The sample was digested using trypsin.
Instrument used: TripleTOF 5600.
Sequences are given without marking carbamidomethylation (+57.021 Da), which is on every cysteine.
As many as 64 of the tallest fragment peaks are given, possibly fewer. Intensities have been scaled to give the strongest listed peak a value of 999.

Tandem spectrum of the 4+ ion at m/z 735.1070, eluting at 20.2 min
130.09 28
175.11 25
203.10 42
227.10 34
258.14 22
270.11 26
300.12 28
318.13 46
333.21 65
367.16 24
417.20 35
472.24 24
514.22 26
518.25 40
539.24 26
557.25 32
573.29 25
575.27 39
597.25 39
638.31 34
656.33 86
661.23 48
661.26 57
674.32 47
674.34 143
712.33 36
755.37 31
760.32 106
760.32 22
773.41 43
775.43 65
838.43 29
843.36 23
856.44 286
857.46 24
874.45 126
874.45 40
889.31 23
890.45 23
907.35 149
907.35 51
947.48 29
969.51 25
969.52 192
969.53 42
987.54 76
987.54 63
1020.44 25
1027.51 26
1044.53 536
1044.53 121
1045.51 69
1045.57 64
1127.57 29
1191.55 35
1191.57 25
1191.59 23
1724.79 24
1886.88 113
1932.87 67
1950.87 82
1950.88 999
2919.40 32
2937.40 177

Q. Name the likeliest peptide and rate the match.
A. TTDVTGVVTLPEGTEM(ox)VM(ox)PGDNTNISVK
Certainty: 99%

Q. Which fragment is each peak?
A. 130.09 = y(1)-NH3 | 175.11 = a(2) | 203.10 = b(2) | 227.10 = internal PE | 270.11 = internal PGD | 300.12 = b(3)-H2O | 318.13 = b(3) | 333.21 = y(3) | 417.20 = b(4) | 514.22 = internal PEGTE | 518.25 = b(5) | 557.25 = b(6)-H2O | 575.27 = b(6) | 656.33 = b(7)-H2O | 674.34 = b(7) | 773.41 = b(8) | 775.43 = y(7) | 856.44 = b(9)-H2O | 874.45 = b(9) | 890.45 = y(8) | 947.48 = y(9) | 969.52 = b(10)-H2O | 987.54 = b(10) | 1027.51 = y(10)-NH3 | 1044.53 = y(10) | 1127.57 = y(11)-CH4SO | 1191.57 = y(11) | 1724.79 = y(16) | 1886.88 = y(18)-CH4SO | 1932.87 = y(18)-H2O | 1950.88 = y(18) | 2937.40 = precursor

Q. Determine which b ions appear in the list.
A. b2, b3, b4, b5, b6, b7, b8, b9 and b10.

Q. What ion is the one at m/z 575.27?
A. At m/z 575.27: b(6), corresponding to the first 6 residues (TTDVTG), charge 1+.

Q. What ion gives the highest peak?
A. The ion at m/z 1950.88 is y(18), corresponding to the last 18 residues (PEGTEMVMPGDNTNISVK), charge 1+.

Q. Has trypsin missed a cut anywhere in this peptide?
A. No missed cleavages.